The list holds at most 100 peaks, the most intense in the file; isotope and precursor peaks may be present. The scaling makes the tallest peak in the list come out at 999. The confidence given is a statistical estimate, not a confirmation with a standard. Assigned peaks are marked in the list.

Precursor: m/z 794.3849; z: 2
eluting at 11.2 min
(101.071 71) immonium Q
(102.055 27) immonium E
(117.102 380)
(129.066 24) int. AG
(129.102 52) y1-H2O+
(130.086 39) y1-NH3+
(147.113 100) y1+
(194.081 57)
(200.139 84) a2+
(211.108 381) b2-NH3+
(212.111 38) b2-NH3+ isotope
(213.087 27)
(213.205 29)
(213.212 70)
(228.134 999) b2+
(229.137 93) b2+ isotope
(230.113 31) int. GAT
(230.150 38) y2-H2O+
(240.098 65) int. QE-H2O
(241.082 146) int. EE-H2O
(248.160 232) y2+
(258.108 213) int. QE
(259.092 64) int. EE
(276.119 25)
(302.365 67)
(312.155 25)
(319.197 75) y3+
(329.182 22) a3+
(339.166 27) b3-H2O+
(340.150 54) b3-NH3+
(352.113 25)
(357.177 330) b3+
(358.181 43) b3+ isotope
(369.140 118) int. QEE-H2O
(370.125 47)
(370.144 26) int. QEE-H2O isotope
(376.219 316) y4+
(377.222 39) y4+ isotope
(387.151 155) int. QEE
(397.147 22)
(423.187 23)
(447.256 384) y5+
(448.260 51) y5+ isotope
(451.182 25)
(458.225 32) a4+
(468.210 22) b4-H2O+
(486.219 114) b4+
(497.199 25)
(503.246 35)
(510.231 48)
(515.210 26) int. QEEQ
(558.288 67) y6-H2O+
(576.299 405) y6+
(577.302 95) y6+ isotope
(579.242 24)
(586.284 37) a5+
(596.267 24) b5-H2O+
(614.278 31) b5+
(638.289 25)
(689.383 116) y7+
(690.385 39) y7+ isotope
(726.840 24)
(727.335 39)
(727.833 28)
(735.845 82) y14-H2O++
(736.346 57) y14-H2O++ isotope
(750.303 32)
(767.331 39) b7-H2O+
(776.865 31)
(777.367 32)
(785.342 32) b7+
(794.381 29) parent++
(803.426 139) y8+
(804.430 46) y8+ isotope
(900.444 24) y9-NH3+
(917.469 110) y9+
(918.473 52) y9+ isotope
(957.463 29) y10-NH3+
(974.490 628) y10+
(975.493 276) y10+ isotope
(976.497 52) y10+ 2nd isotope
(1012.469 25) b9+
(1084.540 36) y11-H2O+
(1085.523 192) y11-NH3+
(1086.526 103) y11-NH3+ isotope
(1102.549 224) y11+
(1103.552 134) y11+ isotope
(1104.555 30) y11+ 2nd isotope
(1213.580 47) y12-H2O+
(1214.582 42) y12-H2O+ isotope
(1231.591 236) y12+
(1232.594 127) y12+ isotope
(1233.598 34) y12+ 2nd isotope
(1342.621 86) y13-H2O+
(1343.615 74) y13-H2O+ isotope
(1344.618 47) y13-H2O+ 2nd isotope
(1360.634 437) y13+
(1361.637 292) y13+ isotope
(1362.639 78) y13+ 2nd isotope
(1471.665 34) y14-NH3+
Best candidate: VQEEQGNNIEAGATK
Assignment confidence: 99%
PTMs: none
Chemical formula: C64H106N20O27
Calculated monoisotopic mass: 1586.7536 Da
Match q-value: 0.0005
Protein match: Cytochrome c5 family protein (JBJ86_01150, A0AAN5PNP2)
Taxon: Legionella pneumophila
Observed mass: 1586.755 Da
Order not shown by the fragments: V1-Q2

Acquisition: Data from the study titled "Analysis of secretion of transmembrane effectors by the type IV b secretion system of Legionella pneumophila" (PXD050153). Organism(s): Legionella pneumophila. Enzymatic digestion was performed using trypsin. Acquisition: HCD on Q Exactive.